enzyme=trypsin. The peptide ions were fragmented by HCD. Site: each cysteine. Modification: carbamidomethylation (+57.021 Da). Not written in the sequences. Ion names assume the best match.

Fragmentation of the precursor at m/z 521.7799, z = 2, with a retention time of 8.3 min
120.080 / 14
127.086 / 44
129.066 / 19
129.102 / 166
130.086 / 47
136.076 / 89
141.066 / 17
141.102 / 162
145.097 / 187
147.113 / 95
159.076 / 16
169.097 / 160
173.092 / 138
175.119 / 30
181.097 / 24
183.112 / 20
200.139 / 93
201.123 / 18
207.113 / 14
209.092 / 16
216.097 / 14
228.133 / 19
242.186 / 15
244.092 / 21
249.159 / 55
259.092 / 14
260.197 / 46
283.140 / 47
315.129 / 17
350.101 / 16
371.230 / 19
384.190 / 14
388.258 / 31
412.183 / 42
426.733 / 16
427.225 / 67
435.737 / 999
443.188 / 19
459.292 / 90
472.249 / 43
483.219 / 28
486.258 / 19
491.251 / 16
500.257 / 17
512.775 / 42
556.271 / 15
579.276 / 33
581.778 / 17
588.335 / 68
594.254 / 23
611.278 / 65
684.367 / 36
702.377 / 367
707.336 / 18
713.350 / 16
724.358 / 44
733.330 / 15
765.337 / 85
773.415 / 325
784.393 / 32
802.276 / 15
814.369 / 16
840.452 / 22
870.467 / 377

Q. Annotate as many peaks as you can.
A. 147.11 y1 +K, 260.20 y2 +L, 388.26 y3 +Q, 459.29 y4 +A, 588.34 y5 +E, 702.38 y6 +N, 773.42 y7 +A, 870.47 y8 +P, 435.74 y8^2, 486.26 y9^2 +T, 173.09 b2 +AT, 129.10 y1-18, 130.09 y1-17, 242.19 y2-18, 371.23 y3-17, 684.37 y6-18, 426.73 y8-18^2, 427.23 y8-17^2, 145.10 a2, 512.78 precursor-18^2, 141.10 internal PA-28, 169.10 internal PA, 216.10 internal NE-28, 244.09 internal NE, 283.14 internal PAN, 315.13 internal ANE, 384.19 internal TPAN, 412.18 internal PANE, 443.19 internal NEAQ, 483.22 internal PANEA, 611.28 internal PANEAQ

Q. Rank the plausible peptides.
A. {"ATPANEAQLK": "99%"}

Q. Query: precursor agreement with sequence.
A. Computed m/z 521.7800, giving -0.2 ppm error.

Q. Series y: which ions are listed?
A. y1, y2, y3, y4, y5, y6, y7, y8 and y9.

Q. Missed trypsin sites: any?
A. Missed sites: 0.